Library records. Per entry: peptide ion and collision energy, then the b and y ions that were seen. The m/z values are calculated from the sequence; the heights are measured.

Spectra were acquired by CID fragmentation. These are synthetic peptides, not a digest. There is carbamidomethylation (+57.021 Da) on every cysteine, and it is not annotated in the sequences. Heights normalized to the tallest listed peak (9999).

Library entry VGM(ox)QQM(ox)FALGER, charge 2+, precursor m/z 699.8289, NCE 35
304.133: I = 1400 b3
361.183: I = 9999 y3
432.191: I = 900 b4
474.267: I = 7099 y4
484.237: I = 300 y8²⁺
545.304: I = 5400 y5
560.250: I = 1300 b5
621.784: I = 6401 y10²⁺
650.295: I = 3401 y11²⁺
692.373: I = 4299 y6
707.285: I = 200 b6
839.408: I = 5497 y7
854.354: I = 1400 b7
925.391: I = 2400 b8
967.467: I = 3701 y8
1038.475: I = 6298 b9
1095.496: I = 3501 b10
1224.539: I = 1999 b11
1242.561: I = 200 y10

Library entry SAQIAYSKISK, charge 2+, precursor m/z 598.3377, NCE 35
234.145: I = 800 y2
287.135: I = 1800 b3
347.229: I = 500 y3
363.213: I = 300 y6²⁺
400.219: I = 1400 b4
425.227: I = 600 b8²⁺
455.274: I = 300 y8²⁺
471.256: I = 1500 b5
475.324: I = 1000 y4
481.769: I = 1100 b9²⁺
519.303: I = 2600 y9²⁺
525.285: I = 700 b10²⁺
554.822: I = 3401 y10²⁺
562.356: I = 2800 y5
634.320: I = 300 b6
721.352: I = 400 b7
725.419: I = 4599 y6
796.456: I = 9999 y7
849.446: I = 400 b8
909.540: I = 4699 y8
962.531: I = 1200 b9
1037.599: I = 600 y9
1049.563: I = 700 b10

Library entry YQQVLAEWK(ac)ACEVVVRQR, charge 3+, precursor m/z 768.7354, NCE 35
292.129: I = 800 b2
420.188: I = 400 b3
519.256: I = 500 b4
523.282: I = 100 y8²⁺
558.801: I = 300 y9²⁺
632.340: I = 400 b5
643.854: I = 200 y10²⁺
703.377: I = 300 b6
736.893: I = 1300 y11²⁺
801.414: I = 1200 y12²⁺
832.420: I = 200 b7
836.933: I = 3300 y13²⁺
893.475: I = 4399 y14²⁺
943.009: I = 3000 y15²⁺
1007.039: I = 9999 y16²⁺

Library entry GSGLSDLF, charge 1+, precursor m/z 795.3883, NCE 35
315.166: I = 200 b4
402.198: I = 400 b5
481.229: I = 2199 y4
517.225: I = 1000 b6
594.313: I = 2400 y5
630.309: I = 9999 b7
651.335: I = 400 y6

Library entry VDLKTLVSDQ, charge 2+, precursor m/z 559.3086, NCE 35
215.103: I = 400 b2
262.103: I = 900 y2
328.187: I = 300 b3
349.135: I = 4499 y3
385.245: I = 300 b7²⁺
428.761: I = 900 b8²⁺
448.204: I = 2300 y4
452.261: I = 600 y8²⁺
456.282: I = 700 b4
486.274: I = 800 b9²⁺
509.774: I = 300 y9²⁺
662.336: I = 1300 y6
670.413: I = 2700 b6
769.482: I = 9999 b7
790.430: I = 900 y7
856.514: I = 1500 b8
903.515: I = 1500 y8
971.541: I = 2099 b9
1018.542: I = 200 y9

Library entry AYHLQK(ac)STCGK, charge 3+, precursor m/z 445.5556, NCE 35
204.134: I = 300 y2
233.110: I = 200 y4²⁺
235.108: I = 300 b2
276.626: I = 700 y5²⁺
307.158: I = 1200 b5²⁺
361.679: I = 2900 y6²⁺
364.165: I = 900 y3
372.167: I = 700 b3
392.211: I = 9999 b6²⁺
425.708: I = 800 y7²⁺
435.727: I = 4199 b7²⁺
465.213: I = 4199 y4
482.250: I = 700 y8²⁺
485.251: I = 400 b4
486.251: I = 500 b8²⁺
550.779: I = 1700 y9²⁺
552.245: I = 9901 y5
566.266: I = 100 b9²⁺
594.777: I = 300 b10²⁺
613.309: I = 1400 b5
632.311: I = 1100 y10²⁺
722.350: I = 1700 y6
783.415: I = 500 b6

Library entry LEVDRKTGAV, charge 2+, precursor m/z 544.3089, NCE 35
189.123: I = 602 y2
243.134: I = 6987 b2
246.145: I = 361 y3
316.198: I = 1445 y6²⁺
342.202: I = 602 b3
347.193: I = 723 y4
371.216: I = 2651 b6²⁺
373.711: I = 843 y7²⁺
421.740: I = 3012 b7²⁺
423.246: I = 9999 y8²⁺
450.251: I = 1806 b8²⁺
457.229: I = 3493 b4
475.287: I = 964 y5
485.769: I = 7348 b9²⁺
487.767: I = 5781 y9²⁺
613.330: I = 1205 b5
631.389: I = 6865 y6
741.425: I = 3374 b6
746.416: I = 3252 y7
842.473: I = 723 b7
845.484: I = 6747 y8
899.495: I = 482 b8
970.532: I = 482 b9
974.527: I = 482 y9